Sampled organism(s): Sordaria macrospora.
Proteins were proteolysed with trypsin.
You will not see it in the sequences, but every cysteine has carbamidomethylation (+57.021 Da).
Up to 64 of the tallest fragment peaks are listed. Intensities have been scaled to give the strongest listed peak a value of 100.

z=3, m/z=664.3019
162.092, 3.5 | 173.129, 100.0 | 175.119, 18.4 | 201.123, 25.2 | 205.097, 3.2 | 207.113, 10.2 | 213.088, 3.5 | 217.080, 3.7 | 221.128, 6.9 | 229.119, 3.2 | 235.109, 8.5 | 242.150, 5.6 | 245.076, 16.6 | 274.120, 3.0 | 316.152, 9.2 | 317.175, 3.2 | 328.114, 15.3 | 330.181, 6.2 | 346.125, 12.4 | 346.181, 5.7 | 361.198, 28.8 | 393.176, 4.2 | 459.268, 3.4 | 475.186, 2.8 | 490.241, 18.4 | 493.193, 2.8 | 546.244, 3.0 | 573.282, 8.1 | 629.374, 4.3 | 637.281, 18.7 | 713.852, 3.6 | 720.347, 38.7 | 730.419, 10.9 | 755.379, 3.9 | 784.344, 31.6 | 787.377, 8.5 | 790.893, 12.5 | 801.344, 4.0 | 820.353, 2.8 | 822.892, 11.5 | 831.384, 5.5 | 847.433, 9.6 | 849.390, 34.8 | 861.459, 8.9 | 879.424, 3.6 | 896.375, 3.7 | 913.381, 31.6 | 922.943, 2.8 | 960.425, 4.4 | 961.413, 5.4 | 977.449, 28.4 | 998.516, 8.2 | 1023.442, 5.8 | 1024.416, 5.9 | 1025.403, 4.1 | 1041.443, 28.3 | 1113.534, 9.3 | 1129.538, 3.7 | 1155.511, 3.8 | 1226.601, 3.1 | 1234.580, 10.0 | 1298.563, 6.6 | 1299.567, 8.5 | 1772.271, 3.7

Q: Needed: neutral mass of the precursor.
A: 1989.884 Da, where the mass equals 3 times (m/z − 1.00728).

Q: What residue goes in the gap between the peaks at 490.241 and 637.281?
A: The peaks are 147.040 apart, matching methionine (M) with oxidation with residue mass 147.035.

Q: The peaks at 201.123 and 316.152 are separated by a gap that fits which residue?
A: Here the gap is 115.029, a match for aspartate (D) with its residue mass of 115.027.

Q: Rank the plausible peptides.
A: SLDETFGSLQEFM(ox)EWR (secure)

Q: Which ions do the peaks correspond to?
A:
* 173.129 = a2
* 720.347 = y5-CH4SO
* 849.390 = y6-CH4SO
* 784.344 = y5
* 913.381 = y6
* 361.198 = y2
* 977.449 = y7-CH4SO
* 1041.443 = y7
* 201.123 = b2
* 637.281 = y4
* 175.119 = y1
* 490.241 = y3
* 245.076 = DE internal
* 328.114 = DET-H2O internal
* 346.125 = DET internal
* 1234.580 = y10-CH4SO
* 316.152 = b3
* 1299.567 = y10 iso1
* 573.282 = y4-CH4SO
* 1298.563 = y10
* 1024.416 = y7-NH3
* 1023.442 = y7-H2O
* 242.150 = LQ internal
* 393.176 = TFGS internal
* 896.375 = y6-NH3
* 217.080 = DE-CO internal
* 229.119 = LD internal
* 205.097 = FG internal
* 546.244 = b5
* 493.193 = DETF internal
Likely also present: FSLAM(ox)EAIDHMTGLLGNR, charge 3, m/z 664.66; its peaks: b2 235.109, y3 346.181, y4 459.268, y6 629.374, y7 730.419, y8 861.459, b8 879.424, y9 998.516